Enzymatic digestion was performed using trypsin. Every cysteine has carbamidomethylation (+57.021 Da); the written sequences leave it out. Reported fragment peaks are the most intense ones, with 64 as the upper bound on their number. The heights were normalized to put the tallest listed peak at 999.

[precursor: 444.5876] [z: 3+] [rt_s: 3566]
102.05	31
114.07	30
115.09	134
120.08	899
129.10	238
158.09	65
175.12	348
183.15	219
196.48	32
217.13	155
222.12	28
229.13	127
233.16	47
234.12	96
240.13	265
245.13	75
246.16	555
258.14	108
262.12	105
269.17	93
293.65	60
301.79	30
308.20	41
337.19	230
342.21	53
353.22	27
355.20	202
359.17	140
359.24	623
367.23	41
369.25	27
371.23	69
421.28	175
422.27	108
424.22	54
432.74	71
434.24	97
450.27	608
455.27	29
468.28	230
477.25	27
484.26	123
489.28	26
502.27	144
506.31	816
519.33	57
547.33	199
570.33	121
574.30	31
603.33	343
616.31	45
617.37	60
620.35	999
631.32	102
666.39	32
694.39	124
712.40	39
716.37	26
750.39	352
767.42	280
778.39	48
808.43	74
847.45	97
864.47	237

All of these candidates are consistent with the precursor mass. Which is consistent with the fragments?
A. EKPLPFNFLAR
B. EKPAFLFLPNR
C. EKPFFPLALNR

A = EKPLPFNFLAR. Looking at matched b and y ions, we get 13 for A, 4 for B and 6 for C.

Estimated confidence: 99%
What each peak is: 620.35 y5, 120.08 F immonium, 506.31 y4, 359.24 y3, 450.27 b4-H2O, 246.16 y2, 750.39 y6-NH3, 175.12 y1, 603.33 y5-NH3, 767.42 y6, 240.13 b2-H2O, 864.47 y7, 337.19 b3-H2O, 468.28 b4, 355.20 b3, 547.33 b5-H2O, 217.13 internal-PF-CO, 359.17 internal-PFN, 229.13 y2-NH3, 694.39 b6-H2O, 258.14 b2, 262.12 internal-FN, 847.45 y7-NH3, 234.12 internal-FN-CO, 245.13 internal-PF, 808.43 b7-H2O, 432.74 y7(2+), 158.09 y1-NH3, 424.22 y7-NH3(2+), 342.21 y3-NH3, 308.20 internal-PLP, 712.40 b6, 102.05 a1, 455.27 internal-PLPF, 489.28 y8(2+)